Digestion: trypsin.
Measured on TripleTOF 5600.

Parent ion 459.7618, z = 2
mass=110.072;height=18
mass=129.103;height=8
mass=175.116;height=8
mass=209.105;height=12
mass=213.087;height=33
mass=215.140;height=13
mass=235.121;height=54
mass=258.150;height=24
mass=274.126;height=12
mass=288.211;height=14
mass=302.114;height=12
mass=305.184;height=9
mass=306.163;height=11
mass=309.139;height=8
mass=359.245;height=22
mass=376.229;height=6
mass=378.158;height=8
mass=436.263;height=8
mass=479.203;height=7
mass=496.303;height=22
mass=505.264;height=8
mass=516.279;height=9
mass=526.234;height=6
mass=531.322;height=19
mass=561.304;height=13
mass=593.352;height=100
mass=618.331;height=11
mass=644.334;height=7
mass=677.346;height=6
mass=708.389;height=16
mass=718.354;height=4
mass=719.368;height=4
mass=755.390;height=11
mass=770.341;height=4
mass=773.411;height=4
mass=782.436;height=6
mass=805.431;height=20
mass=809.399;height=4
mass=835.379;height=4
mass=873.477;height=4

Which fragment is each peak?
175.116 = y1, 359.245 = y3, 496.303 = y4, 593.352 = y5, 708.389 = y6, 805.431 = y7, 110.072 = immonium H

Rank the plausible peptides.
IPDPHALR, 99%

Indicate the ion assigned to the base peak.
At m/z 593.352: y5, corresponding to the last 5 residues (PHALR), charge 1+.

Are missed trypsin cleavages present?
Zero missed sites.

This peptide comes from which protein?
Oxaloacetate tautomerase FAHD1, mitochondrial (Fahd1, Q8R0F8), residues 137 to 144.